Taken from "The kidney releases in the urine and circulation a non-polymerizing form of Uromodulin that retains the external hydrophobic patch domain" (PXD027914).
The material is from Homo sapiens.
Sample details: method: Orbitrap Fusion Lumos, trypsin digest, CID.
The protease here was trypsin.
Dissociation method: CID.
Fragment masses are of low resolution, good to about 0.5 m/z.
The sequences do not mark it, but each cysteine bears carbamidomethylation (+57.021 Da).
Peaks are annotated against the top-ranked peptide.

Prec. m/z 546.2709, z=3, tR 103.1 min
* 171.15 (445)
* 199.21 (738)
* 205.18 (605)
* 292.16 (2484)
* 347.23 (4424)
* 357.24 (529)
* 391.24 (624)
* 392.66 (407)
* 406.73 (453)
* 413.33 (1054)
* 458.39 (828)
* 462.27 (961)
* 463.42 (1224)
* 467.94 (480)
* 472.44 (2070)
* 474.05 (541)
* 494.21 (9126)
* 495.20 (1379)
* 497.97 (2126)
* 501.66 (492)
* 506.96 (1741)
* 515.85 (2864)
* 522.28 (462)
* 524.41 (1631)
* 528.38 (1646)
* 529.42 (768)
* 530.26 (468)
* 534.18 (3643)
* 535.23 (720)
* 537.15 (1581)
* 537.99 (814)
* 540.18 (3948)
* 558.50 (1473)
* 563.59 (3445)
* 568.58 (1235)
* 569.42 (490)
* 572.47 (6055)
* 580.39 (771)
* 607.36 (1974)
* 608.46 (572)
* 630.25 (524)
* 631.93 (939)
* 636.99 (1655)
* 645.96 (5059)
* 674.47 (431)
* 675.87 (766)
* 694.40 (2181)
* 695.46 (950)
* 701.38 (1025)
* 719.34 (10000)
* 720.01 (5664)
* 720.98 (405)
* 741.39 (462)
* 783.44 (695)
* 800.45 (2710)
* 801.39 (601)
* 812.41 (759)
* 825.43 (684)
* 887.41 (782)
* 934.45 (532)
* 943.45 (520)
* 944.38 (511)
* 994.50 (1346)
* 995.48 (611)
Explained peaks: 347.23 = y3 +GDR | 494.21 = y4 +F | 607.36 = y5 +L | 694.40 = y6 +S | 825.43 = y7 +M | 413.33 = y7++ | 522.28 = y9++ +FA | 741.39 = b6 | 812.41 = b7 +A | 406.73 = b7++ | 943.45 = b8 +M | 472.44 = b8++ | 515.85 = b9++ +S | 572.47 = b10++ +L | 645.96 = b11++ +F | 674.47 = b12++ +G | 563.59 = b10-H2O++ | 636.99 = b11-H2O++ | 463.42 = b8-H2O++ or b4-H2O | 506.96 = b9-H2O++ or y13-H2O+++ | 540.18 = prec-H2O+++ | 495.20 = y4 13C | 608.46 = y5 13C | 695.46 = y6 13C
Ranking: {"TQHNLFAMSLFGDR": "99%"}
Theoretical neutral mass: 1635.7828 Da | Mass error: +4.9 ppm | Bonds covered: 8 of 13 | From protein: Pro-epidermal growth factor (EGF, P01133) | Observed mass: 1635.791 Da | Peptide ends: one end was not made by the enzyme | Residues the ladder does not order: T1-L5, D13-R14